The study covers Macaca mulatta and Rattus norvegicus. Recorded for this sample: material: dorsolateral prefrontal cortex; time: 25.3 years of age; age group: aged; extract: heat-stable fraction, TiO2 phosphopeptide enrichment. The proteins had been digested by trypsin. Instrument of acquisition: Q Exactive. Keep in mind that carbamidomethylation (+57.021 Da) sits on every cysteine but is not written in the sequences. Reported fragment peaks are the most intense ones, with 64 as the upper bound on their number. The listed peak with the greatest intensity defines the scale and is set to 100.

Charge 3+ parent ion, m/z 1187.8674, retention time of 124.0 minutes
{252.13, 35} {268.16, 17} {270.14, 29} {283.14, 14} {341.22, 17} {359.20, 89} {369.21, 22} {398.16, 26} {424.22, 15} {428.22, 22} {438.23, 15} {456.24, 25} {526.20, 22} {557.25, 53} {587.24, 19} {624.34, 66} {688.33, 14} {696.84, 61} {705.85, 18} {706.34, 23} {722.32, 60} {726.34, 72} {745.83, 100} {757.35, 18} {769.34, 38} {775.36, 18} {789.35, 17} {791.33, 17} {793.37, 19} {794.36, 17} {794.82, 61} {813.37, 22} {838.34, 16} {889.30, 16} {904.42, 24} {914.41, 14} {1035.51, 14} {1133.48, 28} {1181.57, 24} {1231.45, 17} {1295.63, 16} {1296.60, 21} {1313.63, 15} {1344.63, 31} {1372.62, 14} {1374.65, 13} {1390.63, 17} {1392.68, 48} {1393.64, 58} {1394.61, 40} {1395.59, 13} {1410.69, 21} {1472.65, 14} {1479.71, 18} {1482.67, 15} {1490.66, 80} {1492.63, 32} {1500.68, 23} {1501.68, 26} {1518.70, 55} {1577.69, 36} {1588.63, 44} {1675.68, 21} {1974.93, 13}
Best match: SSPGLYTSPGQDSLQPTAVSPPYGGDIS(ph)PVS(ph)PSR - highly likely, 90%
Modified residues: phosphorylation on S28 and phosphorylation on S31 | Formula: C148H231N39O59P2 | Share of listed intensity explained: 64% | Bond coverage: 11 of 33
Fragment annotation: 252.13 internal-PTA-H2O; 268.16 internal-PGL; 270.14 internal-PTA; 283.14 internal-PGQ; 359.20 y3; 369.21 internal-PTAV; 398.16 internal-PGQD; 424.22 b5-H2O; 428.22 y4-H3PO4; 456.24 internal-PTAVS; 526.20 y4; 587.24 internal-PPYGGD; 624.34 y6-H3PO4; 688.33 b7-H2O; 706.34 b7; 722.32 y6; 745.83 y14-H3PO4(2+); 775.36 b8-H2O; 789.35 y15-H3PO4(2+); 791.33 y7-H3PO4; 793.37 b8; 794.82 y14(2+); 838.34 y15(2+); 889.30 y7; 904.42 y8-H3PO4; 1133.48 y11-H3PO4; 1231.45 y11; 1372.62 b14-H2O; 1390.63 b14; 1393.64 y13-H3PO4; 1490.66 y14-H3PO4; 1500.68 b15-H2O; 1501.68 b15-NH3; 1518.70 b15; 1577.69 y15-H3PO4; 1588.63 y14; 1675.68 y15